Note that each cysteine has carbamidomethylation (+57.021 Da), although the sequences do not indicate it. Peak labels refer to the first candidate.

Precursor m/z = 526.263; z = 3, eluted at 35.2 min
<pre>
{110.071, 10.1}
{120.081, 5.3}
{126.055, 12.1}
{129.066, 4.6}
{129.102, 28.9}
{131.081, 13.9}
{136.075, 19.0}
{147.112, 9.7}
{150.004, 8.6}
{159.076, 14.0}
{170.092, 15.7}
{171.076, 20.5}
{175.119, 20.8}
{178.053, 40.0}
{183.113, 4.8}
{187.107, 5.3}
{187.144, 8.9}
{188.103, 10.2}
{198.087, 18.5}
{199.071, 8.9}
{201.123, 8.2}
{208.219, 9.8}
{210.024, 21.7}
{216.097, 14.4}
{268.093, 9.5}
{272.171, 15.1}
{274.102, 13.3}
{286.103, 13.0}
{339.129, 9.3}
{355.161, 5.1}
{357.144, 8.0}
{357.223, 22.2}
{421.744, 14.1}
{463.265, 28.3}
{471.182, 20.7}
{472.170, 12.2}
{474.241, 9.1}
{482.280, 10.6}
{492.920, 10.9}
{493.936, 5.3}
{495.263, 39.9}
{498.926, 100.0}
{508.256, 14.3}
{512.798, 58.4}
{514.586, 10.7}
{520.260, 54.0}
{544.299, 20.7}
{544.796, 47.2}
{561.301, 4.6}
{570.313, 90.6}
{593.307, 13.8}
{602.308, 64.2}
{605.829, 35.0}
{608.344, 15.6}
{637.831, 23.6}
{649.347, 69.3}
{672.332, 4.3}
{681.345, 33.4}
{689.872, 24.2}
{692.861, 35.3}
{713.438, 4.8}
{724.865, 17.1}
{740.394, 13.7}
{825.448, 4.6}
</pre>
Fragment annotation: {"y10-CH4SO++": 570.313, "y12-CH4SO++": 649.347, "y10++": 602.308, "y9-CH4SO++": 512.798, "precursor-H2O+++": 520.260, "y9++": 544.796, "y8++": 495.263, "y13-CH4SO++": 692.861, "y11-CH4SO++": 605.829, "y12++": 681.345, "y8-CH4SO++": 463.265, "y11++": 637.831, "y6++": 357.223, "y1+": 175.119, "b5-H2O+": 471.182, "b2-H2O+": 198.087, "y13++": 724.865, "y2+": 272.171, "b2+": 216.097, "y7++": 421.744, "y10-H2O++": 593.307, "internal SAD": 274.102, "b3-NH3+": 286.103, "b5-NH3+": 472.170, "y4-NH3+": 482.280, "a2+": 188.103, "b2-NH3+": 199.071, "y6+": 713.438, "y7-NH3+": 825.448}
Call: QSSADVM[+15.9949]ETLARPR
Certainty: confident, 99%
Modified residues: oxidation on M7
Formula: C63H109N21O24S
Calculated monoisotopic mass: 1575.7675 Da
Share of listed intensity explained: 61%
Bonds covered: 10 of 13
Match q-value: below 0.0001
Taxon: Amycolatopsis mediterranei
Observed mass: 1575.767 Da

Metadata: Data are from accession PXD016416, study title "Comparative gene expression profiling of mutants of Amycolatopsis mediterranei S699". Sample source (organism): Amycolatopsis mediterranei S699. Experimental condition: material: cells. The digestion used trypsin. Instrument: Q Exactive.